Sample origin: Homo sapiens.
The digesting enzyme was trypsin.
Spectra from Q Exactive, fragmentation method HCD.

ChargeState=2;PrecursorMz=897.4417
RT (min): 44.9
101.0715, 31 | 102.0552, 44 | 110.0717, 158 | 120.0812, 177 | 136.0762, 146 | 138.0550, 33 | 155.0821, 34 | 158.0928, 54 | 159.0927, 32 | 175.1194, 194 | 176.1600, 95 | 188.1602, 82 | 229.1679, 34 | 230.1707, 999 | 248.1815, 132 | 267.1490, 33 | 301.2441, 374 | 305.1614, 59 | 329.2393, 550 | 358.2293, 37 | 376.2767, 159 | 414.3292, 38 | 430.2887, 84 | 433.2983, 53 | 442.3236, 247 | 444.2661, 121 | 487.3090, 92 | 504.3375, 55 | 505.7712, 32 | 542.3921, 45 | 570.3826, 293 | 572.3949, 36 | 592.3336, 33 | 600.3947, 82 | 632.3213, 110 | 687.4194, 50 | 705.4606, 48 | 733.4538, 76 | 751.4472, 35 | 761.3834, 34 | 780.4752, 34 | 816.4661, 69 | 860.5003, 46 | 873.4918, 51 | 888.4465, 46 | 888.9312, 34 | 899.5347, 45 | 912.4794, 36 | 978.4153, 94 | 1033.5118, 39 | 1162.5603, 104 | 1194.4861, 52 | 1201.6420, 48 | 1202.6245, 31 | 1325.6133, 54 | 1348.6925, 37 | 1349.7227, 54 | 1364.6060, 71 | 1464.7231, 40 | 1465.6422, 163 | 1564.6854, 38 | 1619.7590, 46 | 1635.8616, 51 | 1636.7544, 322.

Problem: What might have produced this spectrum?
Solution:
- [TMT6plex]-VTGLSEGC[Carbamidomethyl]EYFFR (prob. 99%)

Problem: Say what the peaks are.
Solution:
- imm E, 102.0552
- imm F, 120.0812
- imm Y, 136.0762
- y1-NH3+, 158.0928
- y1+, 175.1194
- whole tag, 230.1707
- a1+, 301.2441
- y2-NH3+, 305.1614
- b1+, 329.2393
- b2+, 430.2887
- b3+, 487.3090
- a4+, 572.3949
- b4+, 600.3947
- y4+, 632.3213
- b5+, 687.4194
- b6+, 816.4661
- b7+, 873.4918
- precursor-H2O++, 888.4465
- precursor-NH3++, 888.9312
- y7+, 978.4153
- b8+, 1033.5118
- b9+, 1162.5603
- y9+, 1194.4861
- b10+, 1325.6133
- y11+, 1364.6060
- y12+, 1465.6422
- b12+, 1619.7590

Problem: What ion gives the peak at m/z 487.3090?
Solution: You are looking at b3+ at m/z 487.3090, which corresponds to the first 3 residues (VTG), charge 1+.

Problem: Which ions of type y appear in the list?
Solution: y1, y4, y7, y9, y11 and y12.

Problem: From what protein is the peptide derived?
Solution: Titin (TTN, Q8WZ42), residues 21855 to 21867.